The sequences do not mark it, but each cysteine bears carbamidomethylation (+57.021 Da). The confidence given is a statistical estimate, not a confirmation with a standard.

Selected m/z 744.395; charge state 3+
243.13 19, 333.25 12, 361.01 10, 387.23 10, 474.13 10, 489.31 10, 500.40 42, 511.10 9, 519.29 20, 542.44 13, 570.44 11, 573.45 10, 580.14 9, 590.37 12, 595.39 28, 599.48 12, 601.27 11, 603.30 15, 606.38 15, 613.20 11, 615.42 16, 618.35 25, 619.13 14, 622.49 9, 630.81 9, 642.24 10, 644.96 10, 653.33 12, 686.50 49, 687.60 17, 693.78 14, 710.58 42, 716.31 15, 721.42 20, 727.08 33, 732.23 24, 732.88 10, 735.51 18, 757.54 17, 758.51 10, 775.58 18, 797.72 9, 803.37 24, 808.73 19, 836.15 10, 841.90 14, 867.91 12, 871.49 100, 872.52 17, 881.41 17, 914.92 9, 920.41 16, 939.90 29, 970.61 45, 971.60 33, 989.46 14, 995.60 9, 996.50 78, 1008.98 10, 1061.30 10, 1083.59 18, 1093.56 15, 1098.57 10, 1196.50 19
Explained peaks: 996.50 y9; 1093.56 y10; 693.78 y12++; 489.31 b4; 732.23 b6; 618.35 b10++; 686.50 b18+++; 970.61 b17-H2O++; 710.58 b12++ or y18+++
First choice: THHIGWLRHPGKDDHVAVR - 90%
Mods: none
Calculated mass: 2230.1620 Da
Intensity explained: 25%
Bonds covered: 6 of 18

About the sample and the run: Derived from Cutibacterium granulosum DSM 20700. The peptides result from digestion with trypsin. Precursors were fragmented using CID; instrument: Orbitrap Fusion Lumos. Expect fragment mass errors of up to 0.5 m/z.